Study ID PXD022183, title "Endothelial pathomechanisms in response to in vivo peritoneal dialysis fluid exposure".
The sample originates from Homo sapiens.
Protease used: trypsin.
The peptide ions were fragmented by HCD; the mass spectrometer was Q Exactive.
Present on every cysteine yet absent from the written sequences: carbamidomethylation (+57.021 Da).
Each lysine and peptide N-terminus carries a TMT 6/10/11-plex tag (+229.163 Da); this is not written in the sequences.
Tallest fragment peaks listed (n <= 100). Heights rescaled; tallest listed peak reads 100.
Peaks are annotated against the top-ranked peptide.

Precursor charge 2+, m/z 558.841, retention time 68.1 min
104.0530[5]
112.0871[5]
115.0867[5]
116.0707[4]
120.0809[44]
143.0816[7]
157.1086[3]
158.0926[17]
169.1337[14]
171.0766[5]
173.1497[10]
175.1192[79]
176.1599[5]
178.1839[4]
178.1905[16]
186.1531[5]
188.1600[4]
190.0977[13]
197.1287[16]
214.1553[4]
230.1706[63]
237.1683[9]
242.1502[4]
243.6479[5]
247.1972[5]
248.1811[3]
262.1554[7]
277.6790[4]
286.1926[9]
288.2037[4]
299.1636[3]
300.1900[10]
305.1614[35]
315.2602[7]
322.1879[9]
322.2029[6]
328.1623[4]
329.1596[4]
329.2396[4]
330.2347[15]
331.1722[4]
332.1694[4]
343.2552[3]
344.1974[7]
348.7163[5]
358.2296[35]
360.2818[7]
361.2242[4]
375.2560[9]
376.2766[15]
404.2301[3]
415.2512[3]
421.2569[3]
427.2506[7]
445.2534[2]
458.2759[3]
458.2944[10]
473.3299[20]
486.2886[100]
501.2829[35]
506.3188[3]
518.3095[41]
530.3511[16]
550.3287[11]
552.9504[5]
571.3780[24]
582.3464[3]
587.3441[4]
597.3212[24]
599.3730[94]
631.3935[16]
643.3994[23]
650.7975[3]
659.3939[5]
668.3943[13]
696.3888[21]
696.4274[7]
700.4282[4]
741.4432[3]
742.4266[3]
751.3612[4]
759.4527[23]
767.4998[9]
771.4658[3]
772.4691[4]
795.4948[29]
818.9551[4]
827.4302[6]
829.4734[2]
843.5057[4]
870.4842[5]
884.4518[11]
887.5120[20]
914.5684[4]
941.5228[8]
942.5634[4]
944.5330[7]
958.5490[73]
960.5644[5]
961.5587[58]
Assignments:
175.1192	y1
322.1879	y2
421.2569	y3
518.3095	y4
631.3935	y5
759.4527	y6
358.2296	b1
486.2886	b2
599.3730	b3
696.4274	b4
795.4948	b5
942.5634	b6
157.1086	y1-H2O
158.0926	y1-NH3
305.1614	y2-NH3
404.2301	y3-NH3
501.2829	y4-NH3
742.4266	y6-NH3
582.3464	b3-NH3
330.2347	a1
458.2944	a2
571.3780	a3
767.4998	a5
914.5684	a6
550.3287	parent-NH3++
169.1337	internal PV-CO
197.1287	internal PV
214.1553	internal QI-CO
242.1502	internal QI
344.1974	internal PVF
112.0871	imm. R-NH3
120.0809	imm. F
230.1706	tag ion
Peptide call: QQIPVFR
P(correct): 99%
Modifications: only the fixed ones; Calculated mass: 1115.6654 Da; Bonds covered: 6 of 6; From protein: Omega-amidase NIT2 (NIT2, Q9NQR4); Protein's organism: Homo sapiens; Measured neutral mass: 1115.667 Da; Residues the ladder does not order: none